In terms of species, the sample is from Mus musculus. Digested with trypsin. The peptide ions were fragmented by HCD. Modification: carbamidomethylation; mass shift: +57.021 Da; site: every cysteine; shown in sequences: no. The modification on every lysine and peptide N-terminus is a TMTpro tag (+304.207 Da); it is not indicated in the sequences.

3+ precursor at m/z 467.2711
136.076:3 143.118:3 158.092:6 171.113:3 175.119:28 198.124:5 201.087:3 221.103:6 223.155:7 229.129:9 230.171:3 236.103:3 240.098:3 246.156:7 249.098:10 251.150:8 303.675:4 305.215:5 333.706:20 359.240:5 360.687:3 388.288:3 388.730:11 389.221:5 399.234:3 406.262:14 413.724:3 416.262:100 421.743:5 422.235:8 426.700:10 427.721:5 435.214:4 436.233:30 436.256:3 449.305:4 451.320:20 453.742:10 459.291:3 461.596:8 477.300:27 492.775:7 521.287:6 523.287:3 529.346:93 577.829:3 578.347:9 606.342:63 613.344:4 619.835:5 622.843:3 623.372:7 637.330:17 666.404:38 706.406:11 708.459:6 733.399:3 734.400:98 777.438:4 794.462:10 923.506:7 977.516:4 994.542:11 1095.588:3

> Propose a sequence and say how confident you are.
TAEQHLGLAR
Est. probability: 99%

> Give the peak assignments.
175.119 is y1 | 246.156 is y2 | 359.240 is y3 | 416.262 is y4 | 529.346 is y5 | 666.404 is y6 | 333.706 is y6(2+) | 794.462 is y7 | 923.506 is y8 | 994.542 is y9 | 406.262 is b1 | 477.300 is b2 | 606.342 is b3 | 734.400 is b4 | 436.233 is b5(2+) | 492.775 is b6(2+) | 521.287 is b7(2+) | 577.829 is b8(2+) | 613.344 is b9(2+) | 158.092 is y1-NH3 | 229.129 is y2-NH3 | 399.234 is y4-NH3 | 777.438 is y7-NH3 | 389.221 is y7-NH3(2+) | 453.742 is y8-NH3(2+) | 977.516 is y9-NH3 | 459.291 is b2-H2O | 427.721 is b5-NH3(2+) | 449.305 is a2 | 578.347 is a3 | 706.406 is a4 | 461.596 is parent-NH3(3+) | 143.118 is LG-CO internal | 171.113 is LG internal | 201.087 is AE internal | 223.155 is HL-CO internal | 251.150 is HL internal | 305.215 is tag ion

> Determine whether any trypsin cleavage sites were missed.
No.

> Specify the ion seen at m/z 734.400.
The peak at m/z 734.400 is assigned to b4, which represents the first 4 residues (TAEQ), charge 1+.